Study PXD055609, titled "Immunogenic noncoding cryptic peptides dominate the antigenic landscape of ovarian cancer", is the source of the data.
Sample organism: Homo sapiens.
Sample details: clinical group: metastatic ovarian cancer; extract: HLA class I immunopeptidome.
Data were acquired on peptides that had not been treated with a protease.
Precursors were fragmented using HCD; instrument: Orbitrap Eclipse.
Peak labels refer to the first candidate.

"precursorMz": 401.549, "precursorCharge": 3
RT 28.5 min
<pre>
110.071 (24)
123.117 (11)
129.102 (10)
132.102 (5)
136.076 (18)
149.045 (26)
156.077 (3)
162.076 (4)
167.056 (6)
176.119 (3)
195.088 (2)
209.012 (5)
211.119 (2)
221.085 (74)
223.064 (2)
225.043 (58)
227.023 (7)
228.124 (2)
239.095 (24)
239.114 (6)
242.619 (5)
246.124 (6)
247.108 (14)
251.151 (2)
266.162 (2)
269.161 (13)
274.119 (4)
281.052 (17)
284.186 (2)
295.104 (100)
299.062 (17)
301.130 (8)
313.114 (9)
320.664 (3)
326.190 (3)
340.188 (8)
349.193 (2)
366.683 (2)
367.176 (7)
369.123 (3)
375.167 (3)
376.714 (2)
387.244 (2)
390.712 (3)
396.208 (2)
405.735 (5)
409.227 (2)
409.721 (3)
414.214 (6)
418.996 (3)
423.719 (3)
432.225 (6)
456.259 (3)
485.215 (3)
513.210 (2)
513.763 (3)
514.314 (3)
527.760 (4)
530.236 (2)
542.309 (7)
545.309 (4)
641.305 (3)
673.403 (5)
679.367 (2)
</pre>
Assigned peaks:
132.102 y1 +L
269.161 y2 +H
432.225 y3 +Y
545.309 y4 +I
673.403 y5 +K
405.735 y6++ +H
456.259 y7++ +T
530.236 b4
251.151 y2-H2O
414.214 y3-H2O
274.119 b2-H2O
375.167 b3-H2O
513.210 b4-NH3
641.305 b5-NH3
320.664 b5-H2O++
527.760 b8-NH3++
110.071 Imm-H
136.076 Imm-Y
Top candidate: QYTHKIYHL, high, 99%
Calculated mass: 1201.6244 Da
Share of listed intensity explained: 19%
Cleavages seen: 7 of 8
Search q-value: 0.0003
Order not fixed by the main ion series: Q1-Y2